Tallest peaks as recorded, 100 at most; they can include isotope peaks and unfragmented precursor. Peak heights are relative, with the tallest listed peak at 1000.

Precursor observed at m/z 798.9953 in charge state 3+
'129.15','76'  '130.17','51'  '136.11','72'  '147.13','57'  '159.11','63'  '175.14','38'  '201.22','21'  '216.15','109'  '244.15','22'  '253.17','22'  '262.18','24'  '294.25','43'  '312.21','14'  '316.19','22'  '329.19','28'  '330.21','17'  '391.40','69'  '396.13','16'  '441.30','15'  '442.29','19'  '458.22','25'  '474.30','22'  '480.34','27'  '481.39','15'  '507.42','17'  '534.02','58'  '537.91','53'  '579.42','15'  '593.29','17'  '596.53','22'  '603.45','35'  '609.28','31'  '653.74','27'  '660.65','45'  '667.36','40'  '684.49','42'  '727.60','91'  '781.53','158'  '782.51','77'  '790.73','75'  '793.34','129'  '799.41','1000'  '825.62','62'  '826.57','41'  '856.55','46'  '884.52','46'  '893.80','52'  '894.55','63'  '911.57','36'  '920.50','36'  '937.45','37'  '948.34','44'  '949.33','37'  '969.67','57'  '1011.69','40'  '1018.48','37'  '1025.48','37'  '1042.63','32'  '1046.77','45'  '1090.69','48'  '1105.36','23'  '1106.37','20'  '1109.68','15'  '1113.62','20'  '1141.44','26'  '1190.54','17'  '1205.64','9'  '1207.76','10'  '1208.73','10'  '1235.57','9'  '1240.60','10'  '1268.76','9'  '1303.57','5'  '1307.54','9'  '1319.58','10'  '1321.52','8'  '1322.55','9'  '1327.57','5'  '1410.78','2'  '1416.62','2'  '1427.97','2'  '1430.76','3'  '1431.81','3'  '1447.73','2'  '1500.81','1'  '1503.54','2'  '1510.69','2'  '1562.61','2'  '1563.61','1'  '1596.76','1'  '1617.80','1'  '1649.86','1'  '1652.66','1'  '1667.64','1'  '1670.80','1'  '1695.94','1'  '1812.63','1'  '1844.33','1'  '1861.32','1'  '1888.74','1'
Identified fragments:
147.13: y_1
294.25: y_2
480.34: y_3
937.45: y_7
537.91: y_8²⁺
1205.64: y_9
603.45: y_9²⁺
1319.58: y_10
660.65: y_10²⁺
1447.73: y_11
1562.61: y_12
781.53: y_12²⁺
825.62: y_13²⁺
969.67: y_15²⁺
1090.69: y_17²⁺
727.60: y_17³⁺
216.15: b_2
329.19: b_3
458.22: b_4
948.34: b_8
1190.54: b_10
1321.52: b_11
129.15: y_1-H2O
312.21: b_3-NH3
441.30: b_4-NH3
1303.57: b_11-H2O
1042.63: b_17-H2O²⁺
793.34: p-H2O³⁺
159.11: imm. W
1563.61: y_12 isotope
Suggested sequence: SQLEC[+47.9847]HSDQNMHQAEEWFK (good, 90%)
Chemical formula: C99H143N29O37S2
Monoisotopic mass: 2393.9641 Da
Precursor mass error: -0.0 ppm
Backbone bonds with an ion: 13 of 18
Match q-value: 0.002
Source protein: Neurofilament medium polypeptide (Nefm, P08553)
Position in protein: 273-291
Organism: Mus musculus
Order not shown by the fragments: S1-Q2, C5-H6, Q13-E16

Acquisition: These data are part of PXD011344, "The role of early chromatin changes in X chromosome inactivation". This sample is of Mus musculus origin. Experimental condition: strain: TX1072 female embryonic stem cell line or derived clone; material: embryonic stem cell nuclear extract; extract: anti-FLAG immunoprecipitation, on-bead digest. The peptides come from proteins digested with trypsin. Peptides were fragmented with HCD and the spectra were recorded on Orbitrap Fusion. Low-resolution MS/MS; allow 0.5 m/z on fragment masses.